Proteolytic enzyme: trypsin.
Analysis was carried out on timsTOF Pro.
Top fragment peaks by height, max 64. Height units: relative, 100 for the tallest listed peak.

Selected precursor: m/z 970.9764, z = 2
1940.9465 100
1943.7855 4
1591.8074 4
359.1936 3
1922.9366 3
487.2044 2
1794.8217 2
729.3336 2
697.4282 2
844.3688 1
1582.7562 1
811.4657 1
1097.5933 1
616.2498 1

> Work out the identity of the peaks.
{"359.1936": "y3 +PDK", "697.4282": "y6 +PLK", "811.4657": "y7 +N", "1097.5933": "y10 +ASQ", "1591.8074": "y14", "487.2044": "b3 +YWH", "616.2498": "b4 +E", "729.3336": "b5 +I", "844.3688": "b6 +D", "1582.7562": "b13", "1794.8217": "b15 +PD", "1940.9465": "precursor"}

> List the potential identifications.
YWHEIDASQNPLKPDK
Posterior probability: 0.99
Other contenders: n/a

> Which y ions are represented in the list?
y3, y6, y7, y10 and y14.

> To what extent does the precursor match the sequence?
Theoretical m/z 970.9787; mass error -2.4 ppm.